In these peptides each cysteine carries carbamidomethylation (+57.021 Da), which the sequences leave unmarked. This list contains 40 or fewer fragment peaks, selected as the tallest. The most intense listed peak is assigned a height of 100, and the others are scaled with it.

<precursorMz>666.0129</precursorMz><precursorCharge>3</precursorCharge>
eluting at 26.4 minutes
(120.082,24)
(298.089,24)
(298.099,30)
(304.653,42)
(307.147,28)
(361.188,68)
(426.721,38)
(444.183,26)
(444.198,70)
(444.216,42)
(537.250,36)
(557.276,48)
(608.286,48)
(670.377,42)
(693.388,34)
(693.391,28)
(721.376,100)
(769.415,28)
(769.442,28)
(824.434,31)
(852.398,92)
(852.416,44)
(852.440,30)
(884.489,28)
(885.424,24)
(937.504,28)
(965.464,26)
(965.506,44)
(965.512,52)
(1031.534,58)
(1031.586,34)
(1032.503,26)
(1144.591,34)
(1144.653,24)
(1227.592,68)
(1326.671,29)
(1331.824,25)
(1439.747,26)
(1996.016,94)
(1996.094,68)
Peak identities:
307.147  y2
444.198  y3
557.276  y4
670.377  y5
769.442  y6
1031.534  y8
537.250  b4
608.286  b5
304.653  b5++
721.376  b6
361.188  b6++
852.416  b7
965.506  b8
1227.592  b10
1326.671  b11
1439.747  b12
937.504  a8
1996.016  precursor
298.099  int HC
120.082  Imm-F
Candidates:
* HRNEALMLFDVLIHCK, 0.99
PTMs: only the fixed ones
Matched intensity: 57%
Backbone bonds with an ion: 10 of 15
Order not shown by the fragments: H1-E4, F9-D10, C15-K16

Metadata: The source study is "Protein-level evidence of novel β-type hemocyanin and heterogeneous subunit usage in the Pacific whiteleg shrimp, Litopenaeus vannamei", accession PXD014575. The sample originates from Penaeus vannamei. Experimental condition: material: hemolymph. Proteolysis was carried out with trypsin. The instrument in this experiment was TripleTOF 5600.